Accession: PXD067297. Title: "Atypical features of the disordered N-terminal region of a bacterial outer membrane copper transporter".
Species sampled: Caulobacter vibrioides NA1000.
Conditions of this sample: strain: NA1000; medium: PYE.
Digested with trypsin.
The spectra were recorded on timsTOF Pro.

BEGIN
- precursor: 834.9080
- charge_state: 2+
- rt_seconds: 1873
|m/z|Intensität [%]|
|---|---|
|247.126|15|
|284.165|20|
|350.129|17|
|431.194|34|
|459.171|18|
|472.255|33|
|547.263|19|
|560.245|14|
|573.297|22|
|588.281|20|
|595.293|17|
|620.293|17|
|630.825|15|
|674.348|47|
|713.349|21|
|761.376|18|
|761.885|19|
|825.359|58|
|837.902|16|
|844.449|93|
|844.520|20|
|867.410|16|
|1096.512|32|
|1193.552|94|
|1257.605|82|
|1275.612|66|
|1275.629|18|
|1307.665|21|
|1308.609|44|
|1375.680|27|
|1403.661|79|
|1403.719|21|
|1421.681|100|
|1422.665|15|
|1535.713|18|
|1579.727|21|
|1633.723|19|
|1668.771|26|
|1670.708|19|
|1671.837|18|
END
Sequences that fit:
* RTDVTTGITQDSFVE	99%
Mods: none
Calculated mass: 1667.8002 Da
Precursor error: +0.7 ppm
Backbone bonds with an ion: 6 of 14
Protein: Periplasmic multidrug efflux lipoprotein (CCNA_01261, A0A0H3C6X3)
Residues: 311-325
Organism: Caulobacter vibrioides
Precursor neutral mass: 1667.801 Da
Specificity: one end was not made by the enzyme
Assignments: 247.126 = y2, 825.359 = y7, 1096.512 = y10, 573.297 = b5, 674.348 = b6, 844.449 = b8, 1275.612 = b12, 761.376 = b14^2+, 713.349 = b7-H2O, 1257.605 = b12-H2O